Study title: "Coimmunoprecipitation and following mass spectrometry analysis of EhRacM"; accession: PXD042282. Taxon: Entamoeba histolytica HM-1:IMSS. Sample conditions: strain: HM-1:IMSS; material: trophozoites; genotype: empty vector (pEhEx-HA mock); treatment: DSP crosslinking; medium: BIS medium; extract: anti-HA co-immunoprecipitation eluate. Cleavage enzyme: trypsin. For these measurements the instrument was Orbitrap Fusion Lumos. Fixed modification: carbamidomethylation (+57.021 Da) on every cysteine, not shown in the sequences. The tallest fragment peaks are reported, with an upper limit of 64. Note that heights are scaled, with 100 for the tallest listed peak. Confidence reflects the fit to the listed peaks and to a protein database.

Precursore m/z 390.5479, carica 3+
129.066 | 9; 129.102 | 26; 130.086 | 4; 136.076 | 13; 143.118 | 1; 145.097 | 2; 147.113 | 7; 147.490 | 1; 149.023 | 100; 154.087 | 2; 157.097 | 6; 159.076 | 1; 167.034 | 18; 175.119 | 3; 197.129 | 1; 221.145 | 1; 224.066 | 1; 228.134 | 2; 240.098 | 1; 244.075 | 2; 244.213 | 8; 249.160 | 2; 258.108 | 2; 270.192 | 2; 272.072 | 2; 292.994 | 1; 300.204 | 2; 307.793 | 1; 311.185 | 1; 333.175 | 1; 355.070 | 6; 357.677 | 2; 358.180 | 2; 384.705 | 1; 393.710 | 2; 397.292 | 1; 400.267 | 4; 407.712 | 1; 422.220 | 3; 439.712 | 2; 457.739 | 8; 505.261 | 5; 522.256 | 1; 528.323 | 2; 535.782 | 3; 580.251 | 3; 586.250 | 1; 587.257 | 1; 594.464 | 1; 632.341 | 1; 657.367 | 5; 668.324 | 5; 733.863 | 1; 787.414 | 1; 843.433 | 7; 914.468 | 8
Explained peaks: y1 +K 147.113, y3 +PR 400.267, y4 +Q 528.323, y5 +E 657.367, y6^2 +E 393.710, y7 +G 843.433, y7^2 422.220, y8 +A 914.468, y8^2 457.739, y10^2 +GV 535.782, b2 +VG 157.097, y1-17 130.086, y6-18^2 384.705, a2 129.102, int GVA 228.134, int AGE-18 240.098, int AGE 258.108
Top candidate: VGVAGEEQPRK
Est. probability: 99%
Could also be: none
Mods: none | Chemical formula: C49H84N16O17 | Error: +1.6 ppm | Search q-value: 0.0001